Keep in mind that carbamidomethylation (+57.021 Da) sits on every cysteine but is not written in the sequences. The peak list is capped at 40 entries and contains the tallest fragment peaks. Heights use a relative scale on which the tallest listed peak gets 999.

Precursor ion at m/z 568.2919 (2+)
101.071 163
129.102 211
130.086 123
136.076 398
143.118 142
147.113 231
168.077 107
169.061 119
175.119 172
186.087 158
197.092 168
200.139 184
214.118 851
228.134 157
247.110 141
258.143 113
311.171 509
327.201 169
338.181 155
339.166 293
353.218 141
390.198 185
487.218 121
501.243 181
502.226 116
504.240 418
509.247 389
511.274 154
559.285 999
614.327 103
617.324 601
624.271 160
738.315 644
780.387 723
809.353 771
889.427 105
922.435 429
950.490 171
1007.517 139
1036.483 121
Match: QGGLYLNNEK
Probability: 99%
Formula: C49H78N14O17 | Precursor mass error: +2.0 ppm | Bonds covered: 7 of 9 | Observed mass: 1134.569 Da | Residues the ladder does not order: G3-L4, N8-E9
Ions assigned: 101.071 [a1] | 129.102 [y1-H2O] | 130.086 [y1-NH3] | 136.076 [immonium Y] | 147.113 [y1] | 168.077 [b2-H2O] | 169.061 [b2-NH3] | 186.087 [b2] | 200.139 [internal-LN-CO] | 228.134 [internal-LN] | 258.143 [y2-H2O] | 338.181 [b4-H2O] | 339.166 [b4-NH3] | 390.198 [y3] | 487.218 [y4-NH3] | 501.243 [b5-H2O] | 502.226 [b5-NH3] | 504.240 [y4] | 559.285 [precursor-H2O(2+)] | 614.327 [b6-H2O] | 617.324 [y5] | 780.387 [y6] | 950.490 [y8] | 1007.517 [y9]

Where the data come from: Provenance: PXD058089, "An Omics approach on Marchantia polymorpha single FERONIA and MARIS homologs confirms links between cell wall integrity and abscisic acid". This one is from Marchantia polymorpha. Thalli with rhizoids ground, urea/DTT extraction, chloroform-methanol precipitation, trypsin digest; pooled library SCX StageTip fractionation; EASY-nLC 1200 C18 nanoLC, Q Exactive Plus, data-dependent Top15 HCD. Recorded for this sample: run type: fraction series; material: thallus with rhizoids; pooled conditions: Tak-1, Tak-2, Mpfer-1, Mpmri-1; extract: strong cation exchange fractionation; fraction: SCX fraction 5. Protease used: trypsin. Instrument = Q Exactive Plus; fragmentation = HCD.